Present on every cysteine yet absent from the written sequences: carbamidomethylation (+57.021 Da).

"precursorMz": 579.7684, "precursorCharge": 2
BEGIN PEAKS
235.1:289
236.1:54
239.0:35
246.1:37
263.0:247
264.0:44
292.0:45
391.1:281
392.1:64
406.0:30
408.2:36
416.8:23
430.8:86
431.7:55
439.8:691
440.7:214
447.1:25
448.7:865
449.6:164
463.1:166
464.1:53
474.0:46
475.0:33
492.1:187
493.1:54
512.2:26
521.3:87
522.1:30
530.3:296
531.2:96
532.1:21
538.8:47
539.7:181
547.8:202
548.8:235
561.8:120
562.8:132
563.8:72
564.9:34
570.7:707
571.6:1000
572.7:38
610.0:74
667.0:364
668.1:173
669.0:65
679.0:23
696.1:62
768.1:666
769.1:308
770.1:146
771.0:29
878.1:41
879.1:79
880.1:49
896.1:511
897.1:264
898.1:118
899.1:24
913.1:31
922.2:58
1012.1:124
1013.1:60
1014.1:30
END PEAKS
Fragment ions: 235.1 -> a2, 263.0 -> b2, 391.1 -> b3, 392.1 -> b3 13C, 406.0 -> y3, 448.7 -> y8++, 463.1 -> y4, 474.0 -> b4-H2O, 492.1 -> b4, 493.1 -> b4 13C, 521.3 -> y9-H2O++, 530.3 -> y9++, 570.7 -> prec-H2O++, 571.6 -> prec-NH3++, 610.0 -> y5, 667.0 -> y6, 668.1 -> y6 13C, 679.0 -> b6-NH3, 696.1 -> b6, 768.1 -> y7, 769.1 -> y7 13C, 879.1 -> y8-NH3, 880.1 -> y8-NH3 13C, 896.1 -> y8, 897.1 -> y8 13C, 913.1 -> b8, 1012.1 -> b9, 1013.1 -> b9 13C
Sequence: VYQTGM[+15.9949]GCVK
Confidence: 99%
Also possible: none in contention
Modifications: oxidation on M6; Chemical formula: C48H79N13O16S2; Error: +1.1 ppm; Cleavages seen: 9 of 9; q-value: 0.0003; Measured neutral mass: 1157.522 Da; Order not shown by the fragments: none

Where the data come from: Enzyme: trypsin. Fragmentation used: CID. MS2 resolution: low (0.5 m/z tolerance).